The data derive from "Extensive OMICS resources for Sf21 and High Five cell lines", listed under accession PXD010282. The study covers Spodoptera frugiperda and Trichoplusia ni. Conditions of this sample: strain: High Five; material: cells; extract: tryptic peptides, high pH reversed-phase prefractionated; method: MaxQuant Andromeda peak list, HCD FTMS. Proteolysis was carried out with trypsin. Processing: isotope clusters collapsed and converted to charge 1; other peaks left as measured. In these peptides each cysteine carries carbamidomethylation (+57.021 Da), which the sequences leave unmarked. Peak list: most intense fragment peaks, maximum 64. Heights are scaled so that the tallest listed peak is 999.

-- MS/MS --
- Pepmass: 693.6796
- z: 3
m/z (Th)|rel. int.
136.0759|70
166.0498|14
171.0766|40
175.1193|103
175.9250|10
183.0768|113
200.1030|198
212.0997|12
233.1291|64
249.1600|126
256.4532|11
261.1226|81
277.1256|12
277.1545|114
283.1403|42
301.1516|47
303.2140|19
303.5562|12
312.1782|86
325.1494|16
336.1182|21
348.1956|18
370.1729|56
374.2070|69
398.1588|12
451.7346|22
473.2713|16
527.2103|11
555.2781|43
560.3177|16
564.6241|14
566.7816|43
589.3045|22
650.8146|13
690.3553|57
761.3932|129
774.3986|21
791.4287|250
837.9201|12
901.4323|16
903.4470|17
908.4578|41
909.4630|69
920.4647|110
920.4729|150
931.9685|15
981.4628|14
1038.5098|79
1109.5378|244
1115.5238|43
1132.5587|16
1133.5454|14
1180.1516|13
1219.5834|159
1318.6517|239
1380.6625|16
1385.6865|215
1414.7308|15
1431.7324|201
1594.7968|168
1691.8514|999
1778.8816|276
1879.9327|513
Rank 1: AQTSPYIVSPDEPPREHR
Confidence: very strong
Modifications: none
Formula: C90H139N27O30
Precursor error: -0.6 ppm
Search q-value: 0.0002
From protein: Secernin-3 (LOC113495543, A0A7E5VP53)
Protein positions: 319-336
Species: Trichoplusia ni
Annotation:
136.08  immonium Y
175.12  y(1)
183.08  b(2)-NH3
200.10  b(2)
233.13  internal PY-CO
249.16  internal YI-CO
261.12  internal PY
277.15  internal YI
283.14  b(3)-H2O
301.15  b(3)
312.18  y(2)
370.17  b(4)-H2O
374.21  internal PYI
451.73  y(7)-H2O 2+
566.78  y(9) 2+
774.40  y(6)-NH3
791.43  y(6)
837.92  y(14)-NH3 2+
903.45  y(7)-NH3
920.47  y(7)
1115.52  y(9)-NH3
1132.56  y(9)
1219.58  y(10)
1318.65  y(11)
1431.73  y(12)
1594.80  y(13)
1691.85  y(14)
1778.88  y(15)
1879.93  y(16)